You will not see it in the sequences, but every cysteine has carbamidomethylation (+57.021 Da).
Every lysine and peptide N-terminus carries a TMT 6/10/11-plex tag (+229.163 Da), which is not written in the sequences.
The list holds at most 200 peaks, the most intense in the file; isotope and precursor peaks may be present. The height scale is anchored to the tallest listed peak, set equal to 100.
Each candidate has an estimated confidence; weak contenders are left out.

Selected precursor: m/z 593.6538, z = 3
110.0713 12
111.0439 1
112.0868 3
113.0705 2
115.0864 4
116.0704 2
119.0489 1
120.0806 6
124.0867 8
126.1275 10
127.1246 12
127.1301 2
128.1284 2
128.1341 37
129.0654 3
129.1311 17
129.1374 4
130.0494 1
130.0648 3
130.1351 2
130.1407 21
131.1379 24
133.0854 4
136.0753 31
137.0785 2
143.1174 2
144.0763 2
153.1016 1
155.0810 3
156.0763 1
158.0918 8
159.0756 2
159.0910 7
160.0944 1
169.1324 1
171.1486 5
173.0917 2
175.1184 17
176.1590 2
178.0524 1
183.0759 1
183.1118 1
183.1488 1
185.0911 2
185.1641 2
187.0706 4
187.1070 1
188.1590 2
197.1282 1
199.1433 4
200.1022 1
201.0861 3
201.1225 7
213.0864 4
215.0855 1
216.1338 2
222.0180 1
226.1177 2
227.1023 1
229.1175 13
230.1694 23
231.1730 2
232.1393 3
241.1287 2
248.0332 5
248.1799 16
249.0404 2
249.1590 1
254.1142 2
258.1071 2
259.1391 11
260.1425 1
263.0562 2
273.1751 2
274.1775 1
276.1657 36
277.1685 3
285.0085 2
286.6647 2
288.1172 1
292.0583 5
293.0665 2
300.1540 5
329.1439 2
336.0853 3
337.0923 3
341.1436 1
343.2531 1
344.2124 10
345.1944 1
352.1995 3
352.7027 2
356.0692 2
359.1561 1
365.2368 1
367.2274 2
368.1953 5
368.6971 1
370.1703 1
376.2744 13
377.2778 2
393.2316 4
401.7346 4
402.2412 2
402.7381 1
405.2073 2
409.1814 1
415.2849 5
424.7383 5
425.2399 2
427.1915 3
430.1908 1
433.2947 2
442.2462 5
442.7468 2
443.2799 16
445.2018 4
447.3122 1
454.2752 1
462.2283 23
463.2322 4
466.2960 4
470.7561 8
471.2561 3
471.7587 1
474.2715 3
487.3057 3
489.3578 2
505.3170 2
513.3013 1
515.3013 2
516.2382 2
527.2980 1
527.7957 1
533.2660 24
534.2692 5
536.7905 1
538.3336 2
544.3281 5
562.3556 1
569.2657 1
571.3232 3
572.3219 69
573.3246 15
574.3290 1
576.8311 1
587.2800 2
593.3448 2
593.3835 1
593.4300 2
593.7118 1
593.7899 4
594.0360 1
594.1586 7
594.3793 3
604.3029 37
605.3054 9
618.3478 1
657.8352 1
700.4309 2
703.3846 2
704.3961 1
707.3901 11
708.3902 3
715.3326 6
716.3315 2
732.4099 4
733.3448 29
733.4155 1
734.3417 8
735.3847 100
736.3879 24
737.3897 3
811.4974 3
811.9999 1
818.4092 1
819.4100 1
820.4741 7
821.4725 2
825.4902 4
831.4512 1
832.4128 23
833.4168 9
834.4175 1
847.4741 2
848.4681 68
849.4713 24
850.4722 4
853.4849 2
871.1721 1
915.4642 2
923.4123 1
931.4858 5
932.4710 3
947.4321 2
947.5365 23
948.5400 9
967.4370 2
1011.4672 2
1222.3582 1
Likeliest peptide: NVEYLVVEAAGETR
Chance of being right: 99%
Molecular formula: C75[13C]4H128N19[15N]O26
Explained intensity: 74%
Bond coverage: 13 of 13
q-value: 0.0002
Neutral mass: 1777.940 Da
Stretches of unproven order: none
Fragment ions:
  735.3847 b(4)
  572.3219 b(3)
  848.4681 b(5)
  128.1341 reporter ion
  604.3029 y(6)
  276.1657 y(2)
  136.0753 Imm-Y
  733.3448 y(7)
  736.3879 b(4) isotope
  533.2660 y(5)
  131.1379 reporter ion
  849.4713 b(5) isotope
  832.4128 y(8)
  230.1694 whole tag
  462.2283 y(4)
  947.5365 b(6)
  130.1407 reporter ion
  129.1311 reporter ion
  175.1184 y(1)
  443.2799 b(2)
  573.3246 b(3) isotope
  229.1175 int VE
  127.1246 reporter ion
  707.3901 a(4)
  259.1391 y(2)-NH3
  126.1275 reporter ion
  344.2124 b(1)
  948.5400 b(6) isotope
  605.3054 y(6) isotope
  833.4168 y(8) isotope
  734.3417 y(7) isotope
  158.0918 y(1)-NH3
  820.4741 a(5)
  201.1225 int VE-CO
  715.3326 y(7)-H2O
  415.2849 a(2)
  171.1486 int VV-CO
  931.4858 y(9)
  300.1540 int VEA
  534.2692 y(5) isotope
  544.3281 a(3)
  463.2322 y(4) isotope
  129.1374 reporter ion
  187.0706 int GE
  445.2018 y(4)-NH3
  199.1433 int VV
  850.4722 b(5) 2nd isotope
  737.3897 b(4) 2nd isotope
  112.0868 Imm-R-NH3
  708.3902 a(4) isotope
  277.1685 y(2) isotope
  201.0861 int EA
  129.0654 int AG
  173.0917 int EA-CO
  821.4725 a(5) isotope
  128.1284 reporter ion
  516.2382 y(5)-NH3
  405.2073 y(3)
  159.0756 int GE-CO
  716.3315 y(7)-H2O isotope
  587.2800 y(6)-NH3
  137.0785 Imm-Y isotope
  231.1730 whole tag isotope
  130.1351 reporter ion
  127.1301 reporter ion
  258.1071 int AGE
  329.1439 int EAAG
  574.3290 b(3) 2nd isotope
  288.1172 int GET
  200.1022 int AAG
  834.4175 y(8) 2nd isotope
  359.1561 int AGET
  183.0759 int EA-H2O
  260.1425 y(2)-NH3 isotope

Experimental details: Proteolysis was carried out with trypsin.